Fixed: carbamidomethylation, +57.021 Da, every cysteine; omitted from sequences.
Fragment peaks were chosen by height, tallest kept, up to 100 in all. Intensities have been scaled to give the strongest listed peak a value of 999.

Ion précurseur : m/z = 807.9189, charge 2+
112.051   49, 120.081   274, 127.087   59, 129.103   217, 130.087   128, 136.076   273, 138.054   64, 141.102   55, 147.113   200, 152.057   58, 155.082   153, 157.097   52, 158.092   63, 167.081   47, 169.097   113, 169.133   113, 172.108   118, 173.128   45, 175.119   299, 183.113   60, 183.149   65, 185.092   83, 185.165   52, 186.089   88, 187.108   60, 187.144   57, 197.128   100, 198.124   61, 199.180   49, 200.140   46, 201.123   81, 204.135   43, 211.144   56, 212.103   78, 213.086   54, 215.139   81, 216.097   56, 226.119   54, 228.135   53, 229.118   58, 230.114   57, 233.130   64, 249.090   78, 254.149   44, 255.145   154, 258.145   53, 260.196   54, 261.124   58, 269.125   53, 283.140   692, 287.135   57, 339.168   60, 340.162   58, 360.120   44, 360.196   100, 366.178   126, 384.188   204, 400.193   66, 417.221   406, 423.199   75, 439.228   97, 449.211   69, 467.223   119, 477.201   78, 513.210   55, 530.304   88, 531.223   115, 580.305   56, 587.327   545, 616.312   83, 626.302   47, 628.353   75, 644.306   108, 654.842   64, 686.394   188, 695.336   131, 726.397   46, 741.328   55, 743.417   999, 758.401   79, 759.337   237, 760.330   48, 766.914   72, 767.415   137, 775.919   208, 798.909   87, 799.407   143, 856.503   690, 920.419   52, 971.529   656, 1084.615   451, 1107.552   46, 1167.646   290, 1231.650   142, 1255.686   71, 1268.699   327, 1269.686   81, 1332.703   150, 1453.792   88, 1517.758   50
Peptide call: PGQTM[Oxidation]LDIGVGIGGGAR
Assignment confidence: 99%
Modifications: oxidation on M5 | Share of listed intensity explained: 69% | Cleavages seen: 13 of 16 | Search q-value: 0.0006 | Organism: Caenorhabditis elegans | Measured neutral mass: 1613.823 Da
Peak annotations: 175.119 [y1]; 360.196 [y4]; 417.221 [y5]; 530.304 [y6]; 587.327 [y7]; 686.394 [y8]; 743.417 [y9]; 856.503 [y10]; 971.529 [y11]; 1084.615 [y12]; 1231.650 [y13]; 1332.703 [y14]; 155.082 [b2]; 283.140 [b3]; 384.188 [b4]; 531.223 [b5]; 644.306 [b6]; 759.337 [b7]; 158.092 [y1-NH3]; 400.193 [y5-NH3]; 726.397 [y9-NH3]; 1167.646 [y13-CH4SO]; 1268.699 [y14-CH4SO]; 366.178 [b4-H2O]; 467.223 [b5-CH4SO]; 513.210 [b5-H2O]; 626.302 [b6-H2O]; 695.336 [b7-CH4SO]; 741.328 [b7-H2O]; 127.087 [a2]; 255.145 [a3]; 616.312 [a6]; 775.919 [parent-CH4SO^2]; 798.909 [parent-H2O^2]; 799.407 [parent-NH3^2]; 129.103 [int. GV-CO]; 157.097 [int. GV]; 186.089 [int. GQ]; 201.123 [int. LD-CO]; 212.103 [int. QT-H2O]; 228.135 [int. GIG]; 229.118 [int. LD]; 230.114 [int. QT]; 249.090 [int. TM[Oxidation]]; 269.125 [int. GQT-H2O]; 287.135 [int. GQT]; 477.201 [int. TM[Oxidation]LD]

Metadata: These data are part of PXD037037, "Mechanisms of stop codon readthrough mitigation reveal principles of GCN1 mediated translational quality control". The study's record names Caenorhabditis elegans and Homo sapiens. Digestion was done with trypsin. These are HCD spectra acquired on Q Exactive HF.